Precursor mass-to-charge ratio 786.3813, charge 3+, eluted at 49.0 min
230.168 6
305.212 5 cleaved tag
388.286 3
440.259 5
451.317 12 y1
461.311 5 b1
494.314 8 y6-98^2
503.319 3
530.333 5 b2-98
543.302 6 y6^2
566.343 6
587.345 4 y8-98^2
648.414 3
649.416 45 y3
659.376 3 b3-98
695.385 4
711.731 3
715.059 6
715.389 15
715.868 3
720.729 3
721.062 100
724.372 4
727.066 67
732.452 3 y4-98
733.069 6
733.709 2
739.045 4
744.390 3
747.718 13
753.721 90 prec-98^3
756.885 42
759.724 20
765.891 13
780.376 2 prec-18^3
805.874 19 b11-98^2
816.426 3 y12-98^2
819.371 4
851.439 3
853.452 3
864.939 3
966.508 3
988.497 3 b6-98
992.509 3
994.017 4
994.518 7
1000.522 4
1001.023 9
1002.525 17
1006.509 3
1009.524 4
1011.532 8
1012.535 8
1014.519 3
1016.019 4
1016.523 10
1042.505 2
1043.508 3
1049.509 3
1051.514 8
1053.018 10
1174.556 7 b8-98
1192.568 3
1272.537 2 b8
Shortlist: {"(+304.21)-RS(+79.97)EAEEGEVRT(+79.97)PTK(+304.21)": "95%"}
Chemical formula: C80[13C]14H161N23[15N]4O38P2 | Theoretical neutral mass: 2356.1322 Da | Intensity explained: 32% | Cleavages seen: 4 of 13 | Observed mass: 2356.122 Da | Order not fixed by the main ion series: S2-E8, V9-T11, P12-T13

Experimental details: Sample conditions: fraction: 5. The proteins were cleaved with trypsin. The spectra were recorded with HCD fragmentation.